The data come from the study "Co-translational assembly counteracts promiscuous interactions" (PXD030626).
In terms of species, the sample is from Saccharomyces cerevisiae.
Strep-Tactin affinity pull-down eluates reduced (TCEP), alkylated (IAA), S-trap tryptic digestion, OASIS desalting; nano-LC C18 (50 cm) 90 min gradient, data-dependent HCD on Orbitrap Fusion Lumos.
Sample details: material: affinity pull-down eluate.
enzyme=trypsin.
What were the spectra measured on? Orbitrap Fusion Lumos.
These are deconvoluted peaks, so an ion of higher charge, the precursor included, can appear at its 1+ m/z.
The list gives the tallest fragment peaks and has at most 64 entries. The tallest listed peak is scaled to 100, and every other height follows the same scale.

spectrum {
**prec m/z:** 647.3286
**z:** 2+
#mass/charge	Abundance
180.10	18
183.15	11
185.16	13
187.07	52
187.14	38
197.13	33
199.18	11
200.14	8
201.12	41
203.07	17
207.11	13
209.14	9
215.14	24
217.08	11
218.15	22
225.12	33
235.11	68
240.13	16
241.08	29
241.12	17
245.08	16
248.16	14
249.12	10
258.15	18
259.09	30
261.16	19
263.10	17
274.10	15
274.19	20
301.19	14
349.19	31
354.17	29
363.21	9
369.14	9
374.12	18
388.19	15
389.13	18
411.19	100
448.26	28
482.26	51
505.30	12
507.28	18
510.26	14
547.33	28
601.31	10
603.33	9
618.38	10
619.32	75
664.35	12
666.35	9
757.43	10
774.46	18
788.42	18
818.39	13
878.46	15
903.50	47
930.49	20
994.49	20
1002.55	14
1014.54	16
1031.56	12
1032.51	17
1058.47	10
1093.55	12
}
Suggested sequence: DFQEQVVVMAK 0.99
Modifications: none; Molecular formula: C57H92N14O18S; Monoisotopic mass: 1292.6435 Da; Bond coverage: 7 of 10; Protein's organism: Saccharomyces cerevisiae; Residues whose order the peaks leave open: D1-F2, Q5-V6, A10-K11
Peak identities: y2-H2O at 200.14; y2-NH3 at 201.12; y2 at 218.15; a2 at 235.11; b2 at 263.10; y3 at 349.19; y4 at 448.26; y9-H2O^2 at 507.28; y5 at 547.33; y7-NH3 at 757.43; y7 at 774.46; y8 at 903.50; y9-NH3 at 1014.54; y9 at 1031.56